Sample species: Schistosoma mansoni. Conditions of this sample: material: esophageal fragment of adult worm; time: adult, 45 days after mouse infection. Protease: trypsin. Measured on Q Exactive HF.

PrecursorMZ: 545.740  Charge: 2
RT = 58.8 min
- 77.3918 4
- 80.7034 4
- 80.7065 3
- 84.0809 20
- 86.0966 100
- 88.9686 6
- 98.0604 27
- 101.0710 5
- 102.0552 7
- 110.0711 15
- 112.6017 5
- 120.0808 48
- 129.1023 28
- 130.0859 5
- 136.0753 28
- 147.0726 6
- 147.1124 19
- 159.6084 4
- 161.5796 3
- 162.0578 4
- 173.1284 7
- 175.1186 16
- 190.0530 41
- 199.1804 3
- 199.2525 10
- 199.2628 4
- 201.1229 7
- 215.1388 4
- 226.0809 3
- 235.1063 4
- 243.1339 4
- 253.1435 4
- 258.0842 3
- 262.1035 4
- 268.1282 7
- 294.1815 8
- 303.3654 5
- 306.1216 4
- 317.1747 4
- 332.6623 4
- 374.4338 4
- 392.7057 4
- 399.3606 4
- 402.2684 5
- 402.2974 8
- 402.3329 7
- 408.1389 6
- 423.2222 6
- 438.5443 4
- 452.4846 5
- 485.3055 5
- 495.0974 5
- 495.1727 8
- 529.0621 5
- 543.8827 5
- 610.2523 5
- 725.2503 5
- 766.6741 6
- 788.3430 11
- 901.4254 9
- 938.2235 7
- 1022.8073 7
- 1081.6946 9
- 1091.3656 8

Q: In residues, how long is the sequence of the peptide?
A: 8 residues in total.

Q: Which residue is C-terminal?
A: K, that is, lysine.

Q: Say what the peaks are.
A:
y1 +K 147.1124
y2 +F 294.1815
y3 +E 423.2222
y6 +SYD 788.3430
y7 +I 901.4254
b1 +(ac)-M(ox) 190.0530
y1-H2O 129.1023
y1-NH3 130.0859
a1 162.0578
internal-IS-CO 173.1284
internal-IS 201.1229
internal-YDE 408.1389
internal-SYDE 495.1727
immonium K-NH3 84.0809
immonium L/I 86.0966
immonium E 102.0552
immonium F 120.0808
immonium Y 136.0753

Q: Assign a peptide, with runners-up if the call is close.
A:
1) (ac)-M(ox)ISYDEFK: almost certain

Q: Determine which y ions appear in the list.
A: y1, y2, y3, y6 and y7.

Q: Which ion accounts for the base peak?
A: m/z 86.0966, ion immonium L/I, the immonium ion of leucine or isoleucine.

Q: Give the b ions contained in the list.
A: b1.

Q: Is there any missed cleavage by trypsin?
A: No missed sites.